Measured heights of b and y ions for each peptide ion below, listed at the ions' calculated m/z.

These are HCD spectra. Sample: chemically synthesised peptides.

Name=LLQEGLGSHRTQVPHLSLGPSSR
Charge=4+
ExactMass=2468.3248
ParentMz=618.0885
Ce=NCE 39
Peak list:
175.119(48) [y1]
223.622(3) [y4++]
227.175(24) [b2]
262.151(3) [y2]
349.183(3) [y3]
355.234(5) [b3]
446.236(21) [y4]
468.251(3) [b9++]
477.262(18) [y9++]
503.257(54) [y5]
525.788(26) [y10++]
605.991(4) [y17+++]
616.341(30) [y6]
662.692(14) [y19+++]
703.373(100) [y7]
705.707(8) [y20+++]
736.734(5) [b21+++]
748.393(8) [y21+++]
767.926(5) [y14++]
798.436(4) [b8]
816.457(60) [y8]
836.456(6) [y15++]
879.972(3) [y16++]
908.482(25) [y17++]
953.516(17) [y9]
965.024(3) [y18++]
993.535(16) [y19++]
1050.569(34) [y10]
1058.056(9) [y20++]

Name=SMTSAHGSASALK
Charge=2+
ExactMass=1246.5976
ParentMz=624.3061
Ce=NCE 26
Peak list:
147.113(29) [y1]
219.080(20) [b2]
260.197(14) [y2]
320.127(13) [b3]
331.234(3) [y3]
385.711(19) [y8++]
418.266(6) [y4]
421.230(6) [y9++]
464.746(26) [y10++]
478.197(6) [b5]
489.303(2) [y5]
515.270(100) [y11++]
551.253(2) [b12++]
576.335(9) [y6]
580.790(14) [y12++]
633.357(69) [y7]
672.277(3) [b7]
759.309(2) [b8]
770.416(68) [y8]
830.346(6) [b9]
841.453(19) [y9]
917.378(7) [b10]
928.485(30) [y10]
988.415(28) [b11]
1029.532(34) [y11]
1101.499(35) [b12]

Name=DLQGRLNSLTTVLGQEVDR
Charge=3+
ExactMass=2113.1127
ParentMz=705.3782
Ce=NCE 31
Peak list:
175.119(12) [y1]
229.118(6) [b2]
290.146(4) [y2]
323.661(1) [y5++]
342.195(1) [b6++]
357.177(2) [b3]
389.214(7) [y3]
399.217(1) [b7++]
408.714(3) [y7++]
414.198(1) [b4]
442.733(8) [b8++]
458.248(1) [y8++]
499.275(11) [b9++]
518.257(8) [y4]
549.799(6) [b10++]
570.299(2) [b5]
600.323(2) [b11++]
646.315(10) [y5]
649.857(1) [b12++]
683.383(2) [b6]
703.337(100) [y6]
797.426(5) [b7]
816.421(67) [y7]
879.479(3) [y16++]
884.458(15) [b8]
915.489(12) [y8]
943.508(3) [y17++]
997.543(11) [b9]
1016.537(10) [y9]
1098.590(5) [b10]
1117.585(8) [y10]
1199.638(6) [b11]
1298.706(6) [b12]

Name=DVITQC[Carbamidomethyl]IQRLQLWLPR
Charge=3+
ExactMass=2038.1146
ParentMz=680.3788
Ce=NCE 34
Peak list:
175.119(12) [y1]
215.103(41) [b2]
272.172(15) [y2]
328.187(6) [b3]
385.256(7) [y3]
541.335(13) [y8++]
571.335(17) [y4]
605.364(13) [y9++]
661.906(11) [y10++]
684.419(11) [y5]
741.922(35) [y11++]
805.951(40) [y12++]
812.478(7) [y6]
856.475(100) [y13++]
913.017(47) [y14++]

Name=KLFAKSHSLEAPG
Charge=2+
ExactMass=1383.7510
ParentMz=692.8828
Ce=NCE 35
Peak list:
173.092(100) [y2]
242.186(6) [b2]
244.129(9) [y3]
389.255(1) [b3]
450.259(1) [b8++]
460.292(1) [b4]
506.801(2) [b9++]
571.322(9) [b10++]
588.387(3) [b5]
606.840(6) [b11++]
812.478(1) [b7]
899.510(2) [b8]
925.474(1) [y9]
1141.636(4) [b10]
1143.579(2) [y11]
1212.674(9) [b11]

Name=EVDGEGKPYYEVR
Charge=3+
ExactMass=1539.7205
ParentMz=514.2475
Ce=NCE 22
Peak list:
175.119(1) [y1]
229.118(9) [b2]
274.187(6) [y2]
283.650(4) [y4++]
344.145(1) [b3]
401.167(1) [b4]
403.230(8) [y3]
413.708(22) [y6++]
477.756(4) [y7++]
488.225(1) [b9++]
506.267(80) [y8++]
530.209(1) [b5]
566.293(11) [y4]
570.788(15) [y9++]
587.231(1) [b6]
599.299(47) [y10++]
656.812(100) [y11++]
706.346(2) [y12++]
715.326(1) [b7]
729.357(3) [y5]
826.409(13) [y6]
1011.526(1) [y8]
1138.505(1) [b10]

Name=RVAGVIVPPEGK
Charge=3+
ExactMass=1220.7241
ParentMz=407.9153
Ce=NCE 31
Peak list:
147.113(3) [y1]
204.134(10) [y2]
215.618(1) [y4++]
242.156(1) [b5++]
256.177(1) [b2]
264.145(20) [y5++]
313.679(1) [y6++]
327.214(1) [b3]
333.177(3) [y3]
384.235(14) [b4]
430.230(34) [y4]
483.304(69) [b5]
527.282(100) [y5]
596.388(75) [b6]
626.351(9) [y6]
695.456(7) [b7]

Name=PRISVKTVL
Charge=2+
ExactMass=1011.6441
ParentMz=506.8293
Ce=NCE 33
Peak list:
132.102(59) [y1]
231.170(28) [y2]
254.161(9) [b2]
341.224(8) [b6++]
391.748(51) [b7++]
441.282(24) [b8++]
553.346(35) [b5]
681.441(100) [b6]
782.488(24) [b7]

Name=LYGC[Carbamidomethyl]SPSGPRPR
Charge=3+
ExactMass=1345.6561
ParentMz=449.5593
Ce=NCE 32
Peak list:
175.119(4) [y1]
272.172(3) [y2]
277.155(3) [b2]
291.677(1) [y5++]
334.176(1) [b3]
383.720(8) [y7++]
427.236(9) [y8++]
507.251(9) [y9++]
525.326(1) [y4]
535.762(100) [y10++]
582.347(1) [y5]
617.293(41) [y11++]
669.379(1) [y6]
766.432(3) [y7]
853.464(2) [y8]